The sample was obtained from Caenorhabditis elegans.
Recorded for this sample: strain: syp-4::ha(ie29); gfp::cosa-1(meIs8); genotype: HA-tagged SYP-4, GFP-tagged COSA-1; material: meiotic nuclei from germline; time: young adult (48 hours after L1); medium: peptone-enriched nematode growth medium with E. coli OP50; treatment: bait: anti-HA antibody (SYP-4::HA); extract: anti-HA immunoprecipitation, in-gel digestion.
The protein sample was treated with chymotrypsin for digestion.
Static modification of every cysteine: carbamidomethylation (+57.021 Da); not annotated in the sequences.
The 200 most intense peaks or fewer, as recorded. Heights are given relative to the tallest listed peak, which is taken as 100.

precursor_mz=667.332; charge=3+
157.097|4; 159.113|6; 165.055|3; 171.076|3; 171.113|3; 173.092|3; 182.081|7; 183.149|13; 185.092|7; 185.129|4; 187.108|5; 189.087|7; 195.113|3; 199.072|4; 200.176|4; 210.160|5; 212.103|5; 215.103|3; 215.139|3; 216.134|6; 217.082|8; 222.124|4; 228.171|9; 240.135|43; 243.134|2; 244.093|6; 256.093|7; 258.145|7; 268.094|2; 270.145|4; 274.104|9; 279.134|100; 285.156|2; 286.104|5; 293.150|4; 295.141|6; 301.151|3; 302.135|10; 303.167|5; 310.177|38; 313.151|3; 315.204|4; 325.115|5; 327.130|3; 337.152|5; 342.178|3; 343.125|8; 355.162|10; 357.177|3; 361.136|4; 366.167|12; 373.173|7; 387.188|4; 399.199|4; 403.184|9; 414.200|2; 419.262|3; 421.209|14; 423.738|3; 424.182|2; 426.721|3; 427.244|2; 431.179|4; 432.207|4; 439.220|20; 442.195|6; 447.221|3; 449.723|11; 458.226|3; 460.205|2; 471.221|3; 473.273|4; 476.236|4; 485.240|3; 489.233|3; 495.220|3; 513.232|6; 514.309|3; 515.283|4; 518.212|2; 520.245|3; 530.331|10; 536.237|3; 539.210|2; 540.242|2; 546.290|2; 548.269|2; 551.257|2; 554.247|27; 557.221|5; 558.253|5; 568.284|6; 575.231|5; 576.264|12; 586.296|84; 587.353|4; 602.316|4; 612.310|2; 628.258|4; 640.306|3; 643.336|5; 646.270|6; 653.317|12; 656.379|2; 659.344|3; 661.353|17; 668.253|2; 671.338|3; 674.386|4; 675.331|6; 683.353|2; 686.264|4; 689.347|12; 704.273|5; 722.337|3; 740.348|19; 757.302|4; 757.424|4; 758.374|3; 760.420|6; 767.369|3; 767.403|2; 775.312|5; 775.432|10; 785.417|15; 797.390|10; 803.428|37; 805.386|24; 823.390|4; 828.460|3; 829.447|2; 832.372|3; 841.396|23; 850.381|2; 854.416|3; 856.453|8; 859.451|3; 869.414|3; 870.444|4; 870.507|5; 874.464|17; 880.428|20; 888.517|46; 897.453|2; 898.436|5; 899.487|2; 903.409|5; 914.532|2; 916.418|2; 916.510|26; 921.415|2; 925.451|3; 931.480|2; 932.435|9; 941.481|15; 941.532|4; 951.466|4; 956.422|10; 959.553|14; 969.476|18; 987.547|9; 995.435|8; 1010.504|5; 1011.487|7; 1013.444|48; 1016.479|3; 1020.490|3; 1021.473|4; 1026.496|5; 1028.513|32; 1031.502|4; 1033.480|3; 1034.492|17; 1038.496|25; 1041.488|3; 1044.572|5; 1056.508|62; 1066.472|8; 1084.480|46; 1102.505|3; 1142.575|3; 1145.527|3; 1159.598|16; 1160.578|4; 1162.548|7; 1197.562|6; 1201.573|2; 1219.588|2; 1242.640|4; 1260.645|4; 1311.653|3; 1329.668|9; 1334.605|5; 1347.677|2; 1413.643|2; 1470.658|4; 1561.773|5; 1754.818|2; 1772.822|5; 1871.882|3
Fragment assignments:
- y1+ +Y, 182.081
- y2+ +K, 310.177
- y3+ +E, 439.220
- y4+ +D, 554.247
- y5+ +V, 653.317
- y6+ +S, 740.348
- y7+ +T, 841.396
- y8+ +D, 956.422
- y9+ +G, 1013.444
- y10+ +A, 1084.480
- y11+ +I, 1197.562
- y13+ +SE, 1413.643
- y14+ +G, 1470.658
- y17+ +SSK, 1772.822
- y18+ +V, 1871.882
- b2+ +KV, 228.171
- b3+ +S, 315.204
- b5+ +SK, 530.331
- b6+ +G, 587.353
- b7+ +S, 674.386
- b8+ +E, 803.428
- b9+ +I, 916.510
- b10+ +A, 987.547
- b11+ +G, 1044.572
- b12+ +D, 1159.598
- b13+ +T, 1260.645
- b14+ +S, 1347.677
- b16+ +VD, 1561.773
- y2-NH3+, 293.150
- y3-H2O+, 421.209
- y4-H2O+, 536.237
- y6-H2O+, 722.337
- y7-H2O+, 823.390
- y9-H2O+, 995.435
- y10-H2O+, 1066.472
- y17-H2O+, 1754.818
- b2-H2O+, 210.160
- b7-H2O+, 656.379
- b8-H2O+, 785.417
- b9-NH3+, 899.487
- b12-NH3+, 1142.575
- b13-H2O+, 1242.640
- b14-H2O+, 1329.668
- a2+, 200.176
- a8+, 775.432
- a9+, 888.517
- a10+, 959.553
- int(AGD), 244.093
- int(GSE-H2O), 256.093
- int(GSE), 274.104
- int(SSK-H2O), 285.156
- int(SVD), 302.135
- int(SSK), 303.167
- int(DEK-H2O), 355.162
- int(IAGD), 357.177
- int(GDTS), 361.136
- int(DEK), 373.173
- int(GSEI), 387.188
- int(DTSV), 403.184
- int(SVDE), 431.179
What it could be:
- KVSSKGSEIAGDTSVDEKY: 99%
Modifications: none
Calculated monoisotopic mass: 1998.9746 Da
Share of listed intensity explained: 39%
Bond coverage: 17 of 18
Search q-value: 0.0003
Taxon: Caenorhabditis elegans
Order not fixed by the main ion series: S4-K5